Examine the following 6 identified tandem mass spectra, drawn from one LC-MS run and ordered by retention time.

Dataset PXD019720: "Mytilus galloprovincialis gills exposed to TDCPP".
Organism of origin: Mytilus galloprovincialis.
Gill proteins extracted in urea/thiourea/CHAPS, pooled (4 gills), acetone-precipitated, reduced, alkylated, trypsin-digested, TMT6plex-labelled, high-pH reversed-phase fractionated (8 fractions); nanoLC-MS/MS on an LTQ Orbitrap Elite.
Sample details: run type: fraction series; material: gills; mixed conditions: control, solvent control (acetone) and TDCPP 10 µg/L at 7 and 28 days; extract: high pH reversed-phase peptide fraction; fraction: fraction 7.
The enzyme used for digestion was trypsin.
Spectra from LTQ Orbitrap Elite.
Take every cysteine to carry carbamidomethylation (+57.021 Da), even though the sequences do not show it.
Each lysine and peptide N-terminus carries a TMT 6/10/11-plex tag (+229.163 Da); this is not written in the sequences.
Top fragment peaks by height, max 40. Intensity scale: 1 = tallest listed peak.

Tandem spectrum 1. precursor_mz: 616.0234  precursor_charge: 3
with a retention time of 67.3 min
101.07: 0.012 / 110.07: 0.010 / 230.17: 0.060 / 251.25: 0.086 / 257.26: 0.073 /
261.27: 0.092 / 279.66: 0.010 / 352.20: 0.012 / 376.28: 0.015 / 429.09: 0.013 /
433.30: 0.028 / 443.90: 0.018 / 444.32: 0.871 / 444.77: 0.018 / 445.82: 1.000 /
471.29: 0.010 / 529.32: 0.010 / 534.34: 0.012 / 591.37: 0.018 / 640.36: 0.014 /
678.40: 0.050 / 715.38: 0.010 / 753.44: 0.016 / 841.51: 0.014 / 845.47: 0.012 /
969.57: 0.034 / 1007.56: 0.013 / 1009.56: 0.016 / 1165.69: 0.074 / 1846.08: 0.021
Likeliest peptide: GRDVIAQAQSGTGK (confidence 90%)
Error: +0.5 ppm
Peak annotations: immonium Q 101.07 | intact tag 230.17 | b3 2+ 279.66 | y1 376.28 | y2 433.30 | y3 534.34 | y4 591.37 | b4-NH3 640.36 | y5 678.40 | b5-NH3 753.44 | b6 841.51 | b7 969.57

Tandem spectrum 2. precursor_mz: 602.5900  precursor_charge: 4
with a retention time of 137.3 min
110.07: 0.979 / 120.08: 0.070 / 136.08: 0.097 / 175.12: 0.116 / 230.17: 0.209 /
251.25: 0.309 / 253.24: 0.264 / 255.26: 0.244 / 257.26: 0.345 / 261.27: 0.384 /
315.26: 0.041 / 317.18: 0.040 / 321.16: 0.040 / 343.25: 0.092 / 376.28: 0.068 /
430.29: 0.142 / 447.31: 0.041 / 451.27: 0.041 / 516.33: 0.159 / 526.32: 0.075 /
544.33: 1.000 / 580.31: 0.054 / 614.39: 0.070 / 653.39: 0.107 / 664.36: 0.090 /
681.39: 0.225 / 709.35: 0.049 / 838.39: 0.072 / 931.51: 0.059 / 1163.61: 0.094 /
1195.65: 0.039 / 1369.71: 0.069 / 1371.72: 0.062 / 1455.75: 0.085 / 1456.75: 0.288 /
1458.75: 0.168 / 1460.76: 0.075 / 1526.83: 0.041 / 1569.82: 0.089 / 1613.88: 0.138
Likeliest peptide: LSNHLSALFKEEELYR (confidence 99%)
Error: -0.2 ppm
Peak annotations: immonium H 110.07 | immonium F 120.08 | immonium Y 136.08 | y1 175.12 | intact tag 230.17 | a1 315.26 | y2-NH3 321.16 | b1 343.25 | b2 430.29 | y3 451.27 | a3 516.33 | b3-H2O 526.32 | b3 544.33 | y4 580.31 | a4 653.39 | b4-NH3 664.36 | b4 681.39 | y5 709.35 | y6 838.39 | y7 1195.65 | y10 1526.83 | y11 1613.88

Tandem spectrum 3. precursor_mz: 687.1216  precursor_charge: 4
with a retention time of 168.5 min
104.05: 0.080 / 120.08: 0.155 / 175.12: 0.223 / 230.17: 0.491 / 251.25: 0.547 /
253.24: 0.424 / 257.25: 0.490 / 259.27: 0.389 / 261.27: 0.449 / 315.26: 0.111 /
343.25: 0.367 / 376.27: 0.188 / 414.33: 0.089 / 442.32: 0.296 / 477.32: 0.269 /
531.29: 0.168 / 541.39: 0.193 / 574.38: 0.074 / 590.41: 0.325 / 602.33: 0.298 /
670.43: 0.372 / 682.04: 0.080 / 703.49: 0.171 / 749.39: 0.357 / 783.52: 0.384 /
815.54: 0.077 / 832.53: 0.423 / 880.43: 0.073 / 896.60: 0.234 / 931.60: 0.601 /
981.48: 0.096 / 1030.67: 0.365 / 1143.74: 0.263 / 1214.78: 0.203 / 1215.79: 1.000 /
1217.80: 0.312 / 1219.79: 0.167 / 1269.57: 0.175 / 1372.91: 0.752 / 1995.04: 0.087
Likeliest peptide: KDLYANTVLSGGSTMFAGIADR (confidence 90%)
Error: -0.0 ppm
Peak annotations: immonium M 104.05 | immonium F 120.08 | y1 175.12 | intact tag 230.17 | y5 531.29 | y6 602.33 | y7 749.39 | b3 815.54 | y8 880.43 | y9 981.48

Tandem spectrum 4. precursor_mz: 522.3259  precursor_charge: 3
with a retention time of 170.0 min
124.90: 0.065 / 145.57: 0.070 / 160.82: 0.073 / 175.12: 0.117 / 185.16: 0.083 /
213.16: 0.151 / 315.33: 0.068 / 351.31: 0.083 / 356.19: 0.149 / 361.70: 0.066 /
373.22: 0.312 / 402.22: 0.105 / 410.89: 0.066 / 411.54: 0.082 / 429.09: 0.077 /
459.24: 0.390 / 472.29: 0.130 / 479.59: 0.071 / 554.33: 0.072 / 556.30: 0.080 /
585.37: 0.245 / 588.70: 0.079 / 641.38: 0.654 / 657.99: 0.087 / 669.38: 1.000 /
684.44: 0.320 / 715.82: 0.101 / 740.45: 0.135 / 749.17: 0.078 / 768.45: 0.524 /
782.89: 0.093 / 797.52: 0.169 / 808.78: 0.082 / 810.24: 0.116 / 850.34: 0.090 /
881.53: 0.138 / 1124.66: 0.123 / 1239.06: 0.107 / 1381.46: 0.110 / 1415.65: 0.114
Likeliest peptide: GDGPIVLVLVPTR (confidence 99%)
Error: +0.5 ppm
Peak annotations: y1 175.12 | IV-CO internal 185.16 | IV internal 213.16 | y3-NH3 356.19 | y3 373.22 | b2 402.22 | b3 459.24 | y4 472.29 | b4 556.30 | y5 585.37 | a5 641.38 | b5 669.38 | y6 684.44 | a6 740.45 | b6 768.45 | y7 797.52 | b7 881.53

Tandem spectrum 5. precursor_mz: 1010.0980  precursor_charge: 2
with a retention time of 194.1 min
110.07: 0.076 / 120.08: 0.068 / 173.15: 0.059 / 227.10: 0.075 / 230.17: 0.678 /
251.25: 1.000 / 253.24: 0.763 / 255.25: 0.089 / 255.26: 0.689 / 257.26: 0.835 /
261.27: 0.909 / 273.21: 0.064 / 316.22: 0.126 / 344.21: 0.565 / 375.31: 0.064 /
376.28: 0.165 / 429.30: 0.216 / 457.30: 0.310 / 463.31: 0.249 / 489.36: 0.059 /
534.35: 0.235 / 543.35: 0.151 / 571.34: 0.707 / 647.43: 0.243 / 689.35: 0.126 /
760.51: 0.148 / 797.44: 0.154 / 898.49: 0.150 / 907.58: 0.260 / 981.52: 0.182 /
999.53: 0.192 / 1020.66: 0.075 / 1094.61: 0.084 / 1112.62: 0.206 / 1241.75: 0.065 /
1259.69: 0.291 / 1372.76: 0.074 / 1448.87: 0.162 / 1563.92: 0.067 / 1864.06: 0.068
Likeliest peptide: NLNPETTLFIIASK (confidence 99%)
Error: -0.2 ppm
Peak annotations: immonium F 120.08 | PE internal 227.10 | intact tag 230.17 | a1 316.22 | b1 344.21 | y1 376.28 | a2 429.30 | b2 457.30 | y2 463.31 | y3 534.35 | a3 543.35 | b3 571.34 | y4 647.43 | PETTLF internal 689.35 | y5 760.51 | b5 797.44 | b6 898.49 | y6 907.58 | b7-H2O 981.52 | b7 999.53 | y7 1020.66 | b8-H2O 1094.61 | b8 1112.62 | b9 1259.69 | b10 1372.76 | y11 1448.87

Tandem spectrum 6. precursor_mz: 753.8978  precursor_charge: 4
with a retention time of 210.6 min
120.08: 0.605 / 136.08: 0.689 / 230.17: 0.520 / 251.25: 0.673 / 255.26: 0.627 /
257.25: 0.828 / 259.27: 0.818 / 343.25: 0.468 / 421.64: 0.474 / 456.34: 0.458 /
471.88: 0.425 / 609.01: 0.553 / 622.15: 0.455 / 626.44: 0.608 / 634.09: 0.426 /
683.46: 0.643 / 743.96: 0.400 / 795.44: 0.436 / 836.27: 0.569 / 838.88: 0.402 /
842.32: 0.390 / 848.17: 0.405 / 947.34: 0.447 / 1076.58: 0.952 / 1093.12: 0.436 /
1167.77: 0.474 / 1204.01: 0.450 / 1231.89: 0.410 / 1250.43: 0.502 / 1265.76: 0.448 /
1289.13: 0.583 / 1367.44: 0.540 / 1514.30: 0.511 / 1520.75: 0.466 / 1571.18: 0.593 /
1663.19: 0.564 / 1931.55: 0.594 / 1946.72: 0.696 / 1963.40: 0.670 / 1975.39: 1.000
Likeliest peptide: LLLGGYDDFNCNVWDVLKQER (confidence 90%)
Error: +1.3 ppm
Peak annotations: immonium F 120.08 | immonium Y 136.08 | intact tag 230.17 | b1 343.25 | b2 456.34 | b4 626.44 | b5 683.46 | b8 1076.58